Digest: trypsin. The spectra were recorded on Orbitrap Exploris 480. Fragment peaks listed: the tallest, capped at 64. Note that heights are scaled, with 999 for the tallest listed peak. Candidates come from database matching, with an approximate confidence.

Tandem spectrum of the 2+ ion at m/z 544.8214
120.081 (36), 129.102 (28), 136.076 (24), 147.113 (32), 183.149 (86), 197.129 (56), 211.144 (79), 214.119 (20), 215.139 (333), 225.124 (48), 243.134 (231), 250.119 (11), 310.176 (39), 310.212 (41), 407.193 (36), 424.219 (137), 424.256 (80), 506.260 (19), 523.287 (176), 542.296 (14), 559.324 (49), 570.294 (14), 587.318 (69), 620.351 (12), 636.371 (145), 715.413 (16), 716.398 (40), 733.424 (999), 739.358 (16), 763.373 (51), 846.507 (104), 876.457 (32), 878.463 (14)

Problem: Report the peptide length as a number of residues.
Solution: The peptide is 9 residues long.

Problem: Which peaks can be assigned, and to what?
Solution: 733.424 y6+ | 215.139 a2+ | 243.134 b2+ | 523.287 y4+ | 636.371 y5+ | 424.219 y3+ | 846.507 y7+ | 183.149 internal LP-CO | 424.256 internal PLVN | 211.144 internal LP | 587.318 internal PLVNY | 225.124 b2-H2O+ | 310.212 internal PLV | 716.398 y6-NH3+ | 310.176 y2+ | 407.193 y3-NH3+ | 147.113 y1+ | 129.102 y1-H2O+ | 136.076 immonium Y | 214.119 internal VN | 506.260 y4-NH3+

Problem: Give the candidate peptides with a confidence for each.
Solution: ELLPLVNYK
Certainty: 0.99

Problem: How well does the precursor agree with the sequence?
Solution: Calc. m/z 544.8211, error +0.5 ppm.

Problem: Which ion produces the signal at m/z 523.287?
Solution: mz=523.287; ion=y4+; description=the last 4 residues (VNYK), charge 1+

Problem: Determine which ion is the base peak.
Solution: The ion at m/z 733.424 is y6+, corresponding to the last 6 residues (PLVNYK), charge 1+.